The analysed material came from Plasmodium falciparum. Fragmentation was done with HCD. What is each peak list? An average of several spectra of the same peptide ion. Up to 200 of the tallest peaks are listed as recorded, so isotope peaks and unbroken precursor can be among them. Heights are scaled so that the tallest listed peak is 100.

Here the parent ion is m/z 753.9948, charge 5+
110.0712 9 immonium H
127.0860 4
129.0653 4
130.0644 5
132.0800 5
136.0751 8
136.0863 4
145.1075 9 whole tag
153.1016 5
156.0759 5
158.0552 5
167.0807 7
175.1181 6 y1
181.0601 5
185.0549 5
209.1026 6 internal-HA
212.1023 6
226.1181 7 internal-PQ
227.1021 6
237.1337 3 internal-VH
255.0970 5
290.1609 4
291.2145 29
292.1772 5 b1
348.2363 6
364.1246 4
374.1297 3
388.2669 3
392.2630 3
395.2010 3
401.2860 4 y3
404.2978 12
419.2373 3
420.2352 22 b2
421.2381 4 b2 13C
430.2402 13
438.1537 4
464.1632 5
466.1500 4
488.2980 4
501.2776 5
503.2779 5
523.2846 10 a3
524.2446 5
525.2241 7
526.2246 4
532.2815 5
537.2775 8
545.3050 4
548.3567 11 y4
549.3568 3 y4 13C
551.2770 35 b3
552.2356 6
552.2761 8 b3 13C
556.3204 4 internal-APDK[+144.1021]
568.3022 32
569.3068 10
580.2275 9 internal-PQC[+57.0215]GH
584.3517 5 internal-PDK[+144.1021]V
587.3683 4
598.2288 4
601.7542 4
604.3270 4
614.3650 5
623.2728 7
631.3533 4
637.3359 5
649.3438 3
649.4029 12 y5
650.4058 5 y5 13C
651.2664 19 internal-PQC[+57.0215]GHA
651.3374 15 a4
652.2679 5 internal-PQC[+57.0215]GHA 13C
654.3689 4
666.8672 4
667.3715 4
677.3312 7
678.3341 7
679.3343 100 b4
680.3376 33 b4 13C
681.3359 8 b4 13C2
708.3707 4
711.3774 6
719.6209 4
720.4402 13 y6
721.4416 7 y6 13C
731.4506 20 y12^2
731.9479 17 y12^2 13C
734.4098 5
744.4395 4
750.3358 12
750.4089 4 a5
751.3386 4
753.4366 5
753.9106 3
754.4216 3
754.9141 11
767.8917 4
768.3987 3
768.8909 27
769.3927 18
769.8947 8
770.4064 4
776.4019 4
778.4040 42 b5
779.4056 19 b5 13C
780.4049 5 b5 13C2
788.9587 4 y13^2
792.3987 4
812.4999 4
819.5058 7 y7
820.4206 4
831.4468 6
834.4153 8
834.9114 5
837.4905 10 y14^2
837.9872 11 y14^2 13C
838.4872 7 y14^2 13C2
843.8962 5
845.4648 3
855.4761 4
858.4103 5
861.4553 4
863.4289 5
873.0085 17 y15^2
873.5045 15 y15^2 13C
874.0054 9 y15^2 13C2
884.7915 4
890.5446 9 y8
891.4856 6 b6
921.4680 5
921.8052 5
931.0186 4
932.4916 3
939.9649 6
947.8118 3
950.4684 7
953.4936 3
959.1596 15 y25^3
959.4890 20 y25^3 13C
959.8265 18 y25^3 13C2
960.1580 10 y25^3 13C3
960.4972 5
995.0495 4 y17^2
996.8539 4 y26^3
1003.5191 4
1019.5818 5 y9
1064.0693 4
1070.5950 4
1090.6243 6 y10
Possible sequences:
1. [+144.1021]-FQMQVLPQC[+57.0215]GHAVHEDAPDK[+144.1021]VAEAVATFLIR [0.99]
Modifications: an iTRAQ 4-plex tag on the N-terminus, carbamidomethylation on C9 and an iTRAQ 4-plex tag on K20
Explained intensity: 53%
Residues the ladder does not order: P7-H14, E15-D16, K20-V21